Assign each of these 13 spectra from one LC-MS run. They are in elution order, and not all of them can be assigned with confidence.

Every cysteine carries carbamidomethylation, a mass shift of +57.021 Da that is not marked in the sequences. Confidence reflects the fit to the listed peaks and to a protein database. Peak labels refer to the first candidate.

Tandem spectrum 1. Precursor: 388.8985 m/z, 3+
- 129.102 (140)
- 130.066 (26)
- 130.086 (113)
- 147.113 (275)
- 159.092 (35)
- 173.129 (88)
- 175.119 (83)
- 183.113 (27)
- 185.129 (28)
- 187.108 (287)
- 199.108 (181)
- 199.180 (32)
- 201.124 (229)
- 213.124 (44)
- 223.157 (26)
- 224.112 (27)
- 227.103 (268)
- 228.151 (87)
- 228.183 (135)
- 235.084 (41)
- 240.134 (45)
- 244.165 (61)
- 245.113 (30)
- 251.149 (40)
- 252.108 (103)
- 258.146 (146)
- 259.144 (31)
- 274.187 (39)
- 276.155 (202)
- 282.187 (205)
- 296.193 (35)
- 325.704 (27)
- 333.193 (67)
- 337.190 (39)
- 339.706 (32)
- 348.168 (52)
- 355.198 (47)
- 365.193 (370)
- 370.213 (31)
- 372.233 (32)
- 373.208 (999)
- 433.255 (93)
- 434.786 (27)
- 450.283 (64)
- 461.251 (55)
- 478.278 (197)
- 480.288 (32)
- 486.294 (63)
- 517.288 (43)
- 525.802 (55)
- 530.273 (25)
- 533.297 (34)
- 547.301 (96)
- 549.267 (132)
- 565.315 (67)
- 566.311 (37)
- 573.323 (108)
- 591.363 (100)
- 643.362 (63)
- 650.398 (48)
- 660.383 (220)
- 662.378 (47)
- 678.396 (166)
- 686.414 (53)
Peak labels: 129.102 = y1-H2O, 130.066 = y2-NH3²⁺, 130.086 = y1-NH3, 147.113 = y1, 173.129 = int(LS-CO), 183.113 = int(LS-H2O), 187.108 = y3²⁺, 199.108 = int(PE-CO), 201.124 = int(LS), 223.157 = int(HL-CO), 227.103 = int(PE), 251.149 = int(HL), 252.108 = int(NH), 258.146 = y2-H2O, 276.155 = y2, 348.168 = b3-NH3, 355.198 = y3-H2O, 365.193 = b3, 373.208 = y3, 450.283 = a4, 461.251 = b4-NH3, 478.278 = b4, 486.294 = y4, 517.288 = y9-NH3²⁺, 525.802 = y9²⁺, 573.323 = y5, 591.363 = b5, 650.398 = a6, 660.383 = b6-H2O, 678.396 = b6, 686.414 = y6
Candidate sequences:
#1 LNHLLSIPEK picked at isotope +1 (99%)
Elemental formula: C53H90N14O15
Order not fixed by the main ion series: N2-H3

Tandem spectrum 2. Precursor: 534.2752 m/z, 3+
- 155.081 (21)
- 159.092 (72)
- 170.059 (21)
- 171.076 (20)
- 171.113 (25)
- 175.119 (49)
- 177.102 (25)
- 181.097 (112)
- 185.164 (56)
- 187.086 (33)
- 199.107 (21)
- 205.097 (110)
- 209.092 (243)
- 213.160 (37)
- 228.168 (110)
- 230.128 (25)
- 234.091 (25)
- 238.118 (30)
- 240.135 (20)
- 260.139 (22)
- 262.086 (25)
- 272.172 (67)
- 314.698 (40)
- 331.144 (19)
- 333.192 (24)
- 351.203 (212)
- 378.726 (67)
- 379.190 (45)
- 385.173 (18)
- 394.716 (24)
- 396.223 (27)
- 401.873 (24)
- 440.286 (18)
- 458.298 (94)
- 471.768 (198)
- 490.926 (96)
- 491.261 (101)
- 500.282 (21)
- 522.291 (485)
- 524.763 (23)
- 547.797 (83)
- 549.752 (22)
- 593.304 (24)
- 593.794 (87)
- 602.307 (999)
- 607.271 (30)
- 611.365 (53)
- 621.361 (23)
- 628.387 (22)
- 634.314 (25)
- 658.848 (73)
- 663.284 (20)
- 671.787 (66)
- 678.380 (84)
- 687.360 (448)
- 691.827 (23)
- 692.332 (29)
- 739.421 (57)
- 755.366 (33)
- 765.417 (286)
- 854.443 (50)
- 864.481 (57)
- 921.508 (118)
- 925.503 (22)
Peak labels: 155.081 = int(PG), 159.092 = W immonium, 171.113 = int(GL), 175.119 = y1, 199.107 = a2, 209.092 = b2-H2O, 234.091 = int(CT-CO), 262.086 = int(CT), 272.172 = y2, 314.698 = y5²⁺, 331.144 = int(GLC), 378.726 = y6²⁺, 471.768 = y7²⁺, 490.926 = y12³⁺, 491.261 = y12³⁺ 13C, 522.291 = y8²⁺, 593.304 = y9-H2O²⁺, 593.794 = y9-NH3²⁺, 602.307 = y9²⁺, 611.365 = y5-NH3, 628.387 = y5, 658.848 = y10²⁺, 687.360 = y11²⁺, 739.421 = y6-NH3, 925.503 = y7-NH3
Candidate sequences:
#1 EPGLCTWQSLRPR picked at isotope +1 (99%)
Elemental formula: C69H110N22O20S
Order not fixed by the main ion series: S9-R11

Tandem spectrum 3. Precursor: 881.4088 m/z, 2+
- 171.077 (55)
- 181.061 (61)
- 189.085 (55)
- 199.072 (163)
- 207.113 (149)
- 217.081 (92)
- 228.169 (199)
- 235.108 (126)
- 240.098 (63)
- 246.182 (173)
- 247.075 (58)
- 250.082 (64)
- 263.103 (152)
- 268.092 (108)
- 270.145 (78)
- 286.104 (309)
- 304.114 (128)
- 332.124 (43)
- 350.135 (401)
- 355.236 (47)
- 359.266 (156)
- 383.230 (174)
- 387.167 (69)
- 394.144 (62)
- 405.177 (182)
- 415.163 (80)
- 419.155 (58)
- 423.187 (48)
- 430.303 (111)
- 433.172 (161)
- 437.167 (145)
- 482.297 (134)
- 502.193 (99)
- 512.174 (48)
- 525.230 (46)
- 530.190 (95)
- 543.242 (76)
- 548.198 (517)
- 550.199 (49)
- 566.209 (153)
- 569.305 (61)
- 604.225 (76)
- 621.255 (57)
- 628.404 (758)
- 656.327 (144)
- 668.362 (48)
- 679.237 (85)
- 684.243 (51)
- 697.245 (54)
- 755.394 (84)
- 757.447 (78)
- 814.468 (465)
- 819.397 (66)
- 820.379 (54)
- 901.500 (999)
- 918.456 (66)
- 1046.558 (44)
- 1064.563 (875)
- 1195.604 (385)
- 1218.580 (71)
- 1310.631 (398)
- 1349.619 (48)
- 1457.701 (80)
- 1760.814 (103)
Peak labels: 189.085 = a2, 199.072 = b2-H2O, 207.113 = int(SF-CO), 217.081 = b2, 228.169 = y2-H2O, 235.108 = int(SF), 246.182 = y2, 247.075 = int(DM), 263.103 = int(FD), 270.145 = int(PTA), 286.104 = b3-H2O, 304.114 = b3, 332.124 = int(SFD-H2O), 350.135 = int(SFD), 359.266 = y3, 383.230 = int(PTAL), 394.144 = int(FDM), 430.303 = y4, 433.172 = b4-H2O, 437.167 = int(SSFD), 482.297 = int(PTALV), 548.198 = b5-H2O, 566.209 = b5, 628.404 = y6, 679.237 = b6-H2O, 697.245 = b6, 757.447 = y7, 814.468 = y8, 901.500 = y9, 1046.558 = y10-H2O, 1064.563 = y10, 1195.604 = y11, 1310.631 = y12, 1457.701 = y13, 1760.814 = precursor
Candidate sequences:
#1 ESSFDMYSGEPTALVK picked at isotope +1 (99%)
Elemental formula: C77H117N17O28S
Order not fixed by the main ion series: E1-S2, P11-T12, V15-K16

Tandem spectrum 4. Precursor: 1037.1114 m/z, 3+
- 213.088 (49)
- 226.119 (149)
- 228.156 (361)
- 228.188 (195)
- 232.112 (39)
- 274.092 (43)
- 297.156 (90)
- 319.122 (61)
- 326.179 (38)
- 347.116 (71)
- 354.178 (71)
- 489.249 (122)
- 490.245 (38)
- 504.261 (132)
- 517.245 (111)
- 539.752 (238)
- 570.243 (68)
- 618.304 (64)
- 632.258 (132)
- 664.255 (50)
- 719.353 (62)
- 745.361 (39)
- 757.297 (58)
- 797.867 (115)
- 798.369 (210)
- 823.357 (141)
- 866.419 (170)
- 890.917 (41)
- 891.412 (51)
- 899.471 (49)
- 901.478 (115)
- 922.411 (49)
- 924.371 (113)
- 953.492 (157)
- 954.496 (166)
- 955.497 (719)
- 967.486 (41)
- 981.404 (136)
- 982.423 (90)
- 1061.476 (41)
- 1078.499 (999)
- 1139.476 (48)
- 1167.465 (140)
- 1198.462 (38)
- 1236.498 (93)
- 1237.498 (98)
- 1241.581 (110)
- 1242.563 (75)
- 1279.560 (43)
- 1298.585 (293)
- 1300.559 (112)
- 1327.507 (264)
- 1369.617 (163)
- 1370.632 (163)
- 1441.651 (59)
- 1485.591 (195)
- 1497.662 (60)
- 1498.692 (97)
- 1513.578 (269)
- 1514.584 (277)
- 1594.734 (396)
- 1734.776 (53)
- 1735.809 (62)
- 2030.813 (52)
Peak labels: 213.088 = int(PD), 226.119 = int(PGA), 297.156 = int(PGAA), 319.122 = int(WC-CO), 347.116 = int(WC), 354.178 = int(PGAAG), 504.261 = y4, 517.245 = b5, 539.752 = y9²⁺, 618.304 = y5, 632.258 = b6, 664.255 = b11²⁺, 719.353 = y6, 757.297 = b12²⁺, 797.867 = y15²⁺, 798.369 = y15²⁺ 13C, 866.419 = y7, 890.917 = y16²⁺, 891.412 = y16²⁺ 13C, 924.371 = b8, 981.404 = b9, 1061.476 = y9-NH3, 1078.499 = y9, 1139.476 = a10, 1167.465 = b10, 1236.498 = b22-H2O²⁺, 1241.581 = y10, 1298.585 = y11, 1327.507 = b11, 1369.617 = y12, 1370.632 = y12 13C, 1485.591 = a12, 1497.662 = y14, 1513.578 = b12, 1514.584 = b12 13C, 1594.734 = y15
Candidate sequences:
#1 TRDGSDYEGWCWPGAAGYPDFTNPTMR picked at isotope +2 (99%)
Elemental formula: C136H187N37O44S2
Order not fixed by the main ion series: T1-S5, Y7-E8, G14-A15, P19-D20, P24-R27

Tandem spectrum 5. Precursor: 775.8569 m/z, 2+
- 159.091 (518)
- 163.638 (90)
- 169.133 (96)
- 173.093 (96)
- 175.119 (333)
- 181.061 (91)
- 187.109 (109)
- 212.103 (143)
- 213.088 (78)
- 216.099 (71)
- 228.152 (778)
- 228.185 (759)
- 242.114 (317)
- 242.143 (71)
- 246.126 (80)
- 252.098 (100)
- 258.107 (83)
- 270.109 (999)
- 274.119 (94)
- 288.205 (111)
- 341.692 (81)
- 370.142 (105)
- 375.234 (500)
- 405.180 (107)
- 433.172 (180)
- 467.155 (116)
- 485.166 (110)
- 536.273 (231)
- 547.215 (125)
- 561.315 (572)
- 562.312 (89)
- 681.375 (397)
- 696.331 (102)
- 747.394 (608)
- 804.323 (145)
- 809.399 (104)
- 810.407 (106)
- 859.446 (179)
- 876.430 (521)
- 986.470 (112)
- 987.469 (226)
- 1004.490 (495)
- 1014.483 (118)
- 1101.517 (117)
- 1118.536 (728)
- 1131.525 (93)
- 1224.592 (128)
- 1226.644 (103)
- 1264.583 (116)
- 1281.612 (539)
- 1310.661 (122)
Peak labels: 159.091 = W immonium, 175.119 = y1, 242.114 = a2, 246.126 = int(WS-CO), 252.098 = b2-H2O, 258.107 = int(QE), 270.109 = b2, 274.119 = int(WS), 288.205 = y2, 375.234 = y3, 405.180 = a3, 433.172 = b3, 547.215 = b4, 561.315 = y4, 747.394 = y5, 804.323 = b6, 876.430 = y6, 986.470 = y7-H2O, 987.469 = y7-NH3, 1004.490 = y7, 1101.517 = y8-NH3, 1118.536 = y8, 1264.583 = y9-NH3, 1281.612 = y9
Candidate sequences:
#1 [+26.0157]-ENYNQEWWSLR (90%)
Order not fixed by the main ion series: E1-N2

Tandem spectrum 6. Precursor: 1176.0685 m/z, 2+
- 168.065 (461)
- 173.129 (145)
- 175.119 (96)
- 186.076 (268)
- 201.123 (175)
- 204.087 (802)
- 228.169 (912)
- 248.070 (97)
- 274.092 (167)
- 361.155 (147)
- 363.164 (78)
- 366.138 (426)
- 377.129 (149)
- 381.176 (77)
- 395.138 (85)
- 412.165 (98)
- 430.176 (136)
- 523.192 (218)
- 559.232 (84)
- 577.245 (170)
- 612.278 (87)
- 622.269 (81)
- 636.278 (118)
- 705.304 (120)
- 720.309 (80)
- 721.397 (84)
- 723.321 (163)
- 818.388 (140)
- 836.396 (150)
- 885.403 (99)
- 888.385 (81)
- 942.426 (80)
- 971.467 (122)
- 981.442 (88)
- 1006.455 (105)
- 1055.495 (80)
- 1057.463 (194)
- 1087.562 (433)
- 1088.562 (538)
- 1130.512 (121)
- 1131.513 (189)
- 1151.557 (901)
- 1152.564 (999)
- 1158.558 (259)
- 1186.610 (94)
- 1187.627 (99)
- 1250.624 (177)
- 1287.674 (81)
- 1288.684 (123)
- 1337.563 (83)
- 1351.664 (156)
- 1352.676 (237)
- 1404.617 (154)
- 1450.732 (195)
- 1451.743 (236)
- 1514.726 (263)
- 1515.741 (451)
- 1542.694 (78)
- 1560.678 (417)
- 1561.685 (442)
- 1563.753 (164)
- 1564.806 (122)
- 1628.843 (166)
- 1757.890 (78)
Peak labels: 173.129 = a2, 201.123 = b2, 228.169 = y2-H2O, 361.155 = b3, 363.164 = int(SFQ), 377.129 = int(CSF-H2O), 395.138 = int(CSF), 430.176 = b4-H2O, 577.245 = b5-H2O, 705.304 = b6-H2O, 721.397 = y7, 723.321 = b6, 818.388 = b7-H2O, 836.396 = b7, 981.442 = b8-H2O, 1087.562 = y10-CH4SO, 1088.562 = y10-CH4SO 13C, 1151.557 = y10, 1152.564 = y10 13C, 1250.624 = y11, 1287.674 = y12-CH4SO, 1288.684 = y12-CH4SO 13C, 1351.664 = y12, 1352.676 = y12 13C, 1450.732 = y13-CH4SO, 1451.743 = y13-CH4SO 13C, 1514.726 = y13, 1515.741 = y13 13C
Candidate sequences:
#1 TVCSFQIYTVPWM[+15.9949]GTMSVVK picked at isotope +1 (75%)
#2 TVCSFQIYTVPWMGTM[+15.9949]SVVK picked at isotope +1 (5%)
#3 TVCSFQIYTVPW[+15.9949]MGTMSVVK picked at isotope +1 (5%)

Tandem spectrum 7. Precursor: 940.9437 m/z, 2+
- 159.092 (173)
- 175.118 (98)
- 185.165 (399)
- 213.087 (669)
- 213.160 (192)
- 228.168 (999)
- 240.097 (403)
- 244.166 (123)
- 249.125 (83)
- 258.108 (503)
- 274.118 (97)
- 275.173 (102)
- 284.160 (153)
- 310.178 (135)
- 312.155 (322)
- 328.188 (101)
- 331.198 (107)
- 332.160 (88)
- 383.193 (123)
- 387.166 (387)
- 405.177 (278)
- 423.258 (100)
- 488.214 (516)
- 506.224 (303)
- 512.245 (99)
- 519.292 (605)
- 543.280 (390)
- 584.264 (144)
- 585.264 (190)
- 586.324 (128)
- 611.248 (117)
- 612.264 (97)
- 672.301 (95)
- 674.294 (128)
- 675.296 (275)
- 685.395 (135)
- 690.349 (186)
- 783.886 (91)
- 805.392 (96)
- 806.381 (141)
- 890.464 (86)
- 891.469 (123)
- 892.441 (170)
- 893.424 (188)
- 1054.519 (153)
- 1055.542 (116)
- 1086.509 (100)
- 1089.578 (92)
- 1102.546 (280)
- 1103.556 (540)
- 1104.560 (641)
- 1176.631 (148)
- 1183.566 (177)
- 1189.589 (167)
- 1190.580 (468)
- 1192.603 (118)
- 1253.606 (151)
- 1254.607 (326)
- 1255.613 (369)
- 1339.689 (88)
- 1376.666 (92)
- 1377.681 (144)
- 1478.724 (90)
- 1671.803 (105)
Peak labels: 159.092 = W immonium, 240.097 = b3-H2O, 258.108 = b3, 275.173 = y2, 387.166 = b4-H2O, 405.177 = b4, 488.214 = b5-H2O, 506.224 = b5, 519.292 = y4, 584.264 = int(PLSGND), 674.294 = b6-H2O, 805.392 = y7, 1102.546 = y10, 1189.589 = y11
Candidate sequences:
#1 [+27.9949]-GATFTWSPLSGNDPFQK (85%)
Elemental formula: C86H121N21O27
Order not fixed by the main ion series: G1-T3, P8-S10, G11-D13, P14-F15, Q16-K17

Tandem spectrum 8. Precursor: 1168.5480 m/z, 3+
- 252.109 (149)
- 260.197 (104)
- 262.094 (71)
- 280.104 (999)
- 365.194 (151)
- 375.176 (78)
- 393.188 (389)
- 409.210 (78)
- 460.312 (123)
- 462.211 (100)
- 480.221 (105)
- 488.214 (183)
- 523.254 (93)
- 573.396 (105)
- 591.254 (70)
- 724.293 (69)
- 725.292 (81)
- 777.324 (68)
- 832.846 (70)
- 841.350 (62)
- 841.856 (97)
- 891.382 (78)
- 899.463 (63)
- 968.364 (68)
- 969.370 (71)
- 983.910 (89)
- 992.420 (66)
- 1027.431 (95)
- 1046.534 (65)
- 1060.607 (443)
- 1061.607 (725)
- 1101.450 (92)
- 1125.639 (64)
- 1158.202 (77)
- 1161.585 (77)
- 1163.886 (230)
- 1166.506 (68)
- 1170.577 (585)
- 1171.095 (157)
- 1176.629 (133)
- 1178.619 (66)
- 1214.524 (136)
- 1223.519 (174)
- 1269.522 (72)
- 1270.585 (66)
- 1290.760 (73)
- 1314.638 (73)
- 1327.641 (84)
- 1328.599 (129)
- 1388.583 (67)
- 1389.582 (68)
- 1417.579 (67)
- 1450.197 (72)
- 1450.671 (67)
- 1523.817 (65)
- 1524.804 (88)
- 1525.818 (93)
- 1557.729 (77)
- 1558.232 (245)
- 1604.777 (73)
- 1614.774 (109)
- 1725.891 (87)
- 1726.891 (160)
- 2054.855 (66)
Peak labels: 252.109 = a2, 260.197 = y2, 262.094 = b2-H2O, 280.104 = b2, 365.194 = a3, 375.176 = b3-H2O, 393.188 = b3, 460.312 = y4, 462.211 = b4-H2O, 480.221 = b4, 488.214 = int(DPQF), 573.396 = y5, 591.254 = b5-H2O, 724.293 = b6, 968.364 = b8, 969.370 = b8 13C, 1060.607 = y9
Candidate sequences:
#1 [+27.9949]-HNLSEDEDTAQFHQVSDSFLDPQFDLSLLK (40%)

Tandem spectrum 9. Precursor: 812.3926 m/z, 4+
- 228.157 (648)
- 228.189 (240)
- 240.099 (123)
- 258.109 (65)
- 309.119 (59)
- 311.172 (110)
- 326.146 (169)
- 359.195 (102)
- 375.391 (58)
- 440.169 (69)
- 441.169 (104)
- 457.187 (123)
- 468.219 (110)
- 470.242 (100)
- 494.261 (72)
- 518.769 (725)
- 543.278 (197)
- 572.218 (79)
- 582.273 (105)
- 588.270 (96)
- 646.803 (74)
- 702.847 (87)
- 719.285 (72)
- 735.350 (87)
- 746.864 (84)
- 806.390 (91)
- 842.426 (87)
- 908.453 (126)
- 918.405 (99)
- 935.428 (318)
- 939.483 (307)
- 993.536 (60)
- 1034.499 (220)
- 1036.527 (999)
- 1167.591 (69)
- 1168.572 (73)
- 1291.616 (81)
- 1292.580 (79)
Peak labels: 240.099 = int(EQ-H2O), 258.109 = int(EQ), 311.172 = b3, 326.146 = int(PNN), 359.195 = y3, 470.242 = y9²⁺, 494.261 = int(PPGIE), 518.769 = y10²⁺, 543.278 = y5, 588.270 = b5, 735.350 = b6, 806.390 = b7, 842.426 = y8, 918.405 = b8-NH3, 935.428 = b8, 939.483 = y9, 1034.499 = b9, 1036.527 = y10, 1291.616 = b11
Candidate sequences:
#1 NPVNYFAEVEQLAFDPNNM[+15.9949]PPGIEPSPDK picked at isotope +1 (70%)
#2 NPVNYFAEVEQLAFDPNN[+0.9840]M[+15.9949]PPGIEPSPDK (5%)
#3 NPVNYFAEVEQLAFDP[+15.9949]NNMPPGIEPSPDK picked at isotope +1 (5%)

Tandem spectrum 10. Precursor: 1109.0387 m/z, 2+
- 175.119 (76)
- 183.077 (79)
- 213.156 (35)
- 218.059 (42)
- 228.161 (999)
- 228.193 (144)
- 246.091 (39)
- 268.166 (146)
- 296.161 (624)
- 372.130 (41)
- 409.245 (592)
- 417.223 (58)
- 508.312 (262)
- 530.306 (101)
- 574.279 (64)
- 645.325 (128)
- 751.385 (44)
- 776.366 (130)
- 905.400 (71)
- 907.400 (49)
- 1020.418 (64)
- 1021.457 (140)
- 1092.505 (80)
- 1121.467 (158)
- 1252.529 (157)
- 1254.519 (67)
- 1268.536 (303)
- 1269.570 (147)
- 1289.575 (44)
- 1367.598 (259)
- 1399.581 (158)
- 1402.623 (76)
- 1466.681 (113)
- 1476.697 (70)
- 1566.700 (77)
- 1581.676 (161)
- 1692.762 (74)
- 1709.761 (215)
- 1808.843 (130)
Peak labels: 175.119 = y1, 183.077 = b2, 268.166 = a3, 296.161 = b3, 409.245 = b4, 508.312 = b5, 574.279 = y4, 751.385 = b7, 905.400 = y7, 1020.418 = y8, 1121.467 = y9, 1268.536 = y10, 1367.598 = y11, 1466.681 = y12, 1581.676 = y13, 1692.762 = y14-NH3, 1709.761 = y14, 1808.843 = y15
Candidate sequences:
#1 [+27.9949]-GPLLVQDVVFTDEMAHFDR (85%)
Elemental formula: C99H149N25O31S
Order not fixed by the main ion series: G1-P2, E13-A15, H16-D18

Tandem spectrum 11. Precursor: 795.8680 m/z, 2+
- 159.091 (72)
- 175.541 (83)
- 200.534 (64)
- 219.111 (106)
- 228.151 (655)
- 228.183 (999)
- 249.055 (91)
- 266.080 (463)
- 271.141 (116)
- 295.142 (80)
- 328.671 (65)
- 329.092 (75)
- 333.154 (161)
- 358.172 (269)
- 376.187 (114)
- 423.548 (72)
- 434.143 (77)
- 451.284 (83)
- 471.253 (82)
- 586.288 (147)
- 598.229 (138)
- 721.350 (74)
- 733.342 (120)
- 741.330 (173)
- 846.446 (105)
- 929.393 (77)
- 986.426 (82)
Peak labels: 266.080 = y2, 333.154 = int(FGQ), 358.172 = b4, 376.187 = int(LDF), 471.253 = b5, 586.288 = b6, 598.229 = y5, 733.342 = b7, 846.446 = b8
Candidate sequences:
#1 [+27.9949]-SGGKLDFLFFGQCS (80%)

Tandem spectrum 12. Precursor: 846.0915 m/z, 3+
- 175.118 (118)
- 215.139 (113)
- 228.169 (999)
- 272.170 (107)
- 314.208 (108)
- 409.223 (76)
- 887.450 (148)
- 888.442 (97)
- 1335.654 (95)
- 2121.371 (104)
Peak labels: 175.118 = y1, 215.139 = b2, 272.170 = y2, 314.208 = b3, 887.450 = y8, 1335.654 = y12
Candidate sequences:
#1 TLVIGGEACLWGEYVDATNLTPR picked at isotope +1 (90%)
Elemental formula: C112H175N29O36S
Order not fixed by the main ion series: T1-L2, I4-W11, G12-V15, D16-T21

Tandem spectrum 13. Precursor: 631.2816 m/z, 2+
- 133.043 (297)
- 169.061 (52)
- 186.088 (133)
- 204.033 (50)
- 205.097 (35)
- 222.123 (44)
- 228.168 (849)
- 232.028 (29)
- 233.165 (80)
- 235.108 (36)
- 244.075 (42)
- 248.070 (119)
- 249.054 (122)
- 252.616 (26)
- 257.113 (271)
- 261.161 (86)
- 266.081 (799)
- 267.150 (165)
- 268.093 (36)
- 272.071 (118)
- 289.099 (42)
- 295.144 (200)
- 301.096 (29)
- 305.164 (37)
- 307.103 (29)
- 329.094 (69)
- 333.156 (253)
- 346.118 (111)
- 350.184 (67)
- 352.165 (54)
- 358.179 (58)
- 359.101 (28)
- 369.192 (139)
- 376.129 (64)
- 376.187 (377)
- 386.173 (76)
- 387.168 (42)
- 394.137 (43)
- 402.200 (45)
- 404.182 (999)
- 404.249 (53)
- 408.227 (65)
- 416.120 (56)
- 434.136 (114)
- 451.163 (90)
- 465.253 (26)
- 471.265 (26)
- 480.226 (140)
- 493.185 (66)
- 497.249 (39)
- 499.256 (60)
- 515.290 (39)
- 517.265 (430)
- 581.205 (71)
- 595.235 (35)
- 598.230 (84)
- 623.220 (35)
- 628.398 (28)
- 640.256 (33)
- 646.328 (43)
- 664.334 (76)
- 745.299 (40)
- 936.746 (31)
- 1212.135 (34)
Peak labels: 133.043 = C(cam) immonium, 186.088 = int(GQ), 205.097 = int(FG), 233.165 = int(FL-CO), 248.070 = y2-H2O, 257.113 = b2, 261.161 = int(FL), 266.081 = y2, 267.150 = int(FF-CO), 289.099 = int(QC), 295.144 = int(FF), 333.156 = int(FGQ), 346.118 = int(GQC), 352.165 = int(FFG), 376.129 = y3-H2O, 376.187 = a3, 386.173 = b3-H2O, 394.137 = y3, 404.182 = b3, 408.227 = int(FLF), 434.136 = y4-NH3, 451.163 = y4, 465.253 = int(LFFG), 480.226 = int(FFGQ), 493.185 = int(FGQC), 499.256 = b4-H2O, 517.265 = b4, 581.205 = y5-NH3, 598.230 = y5, 646.328 = b5-H2O, 664.334 = b5, 745.299 = y6
Candidate sequences:
#1 [+27.9949]-LDFLFFGQCS (85%)
Elemental formula: C59H80N12O17S
Order not fixed by the main ion series: L1-D2, C9-S10

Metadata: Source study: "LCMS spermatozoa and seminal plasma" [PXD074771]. The sample was sourced from Equus caballus. Paired proteomic comparison of seminal plasma and spermatozoa fractions obtained from the same ejaculates of adult stallions. The aim is to compare abundance-based functional specialization between the two semen compartments. Recorded for this sample: material: seminal plasma. Proteolytic enzyme: trypsin. The spectra come from Q Exactive HF, and fragmentation was by HCD.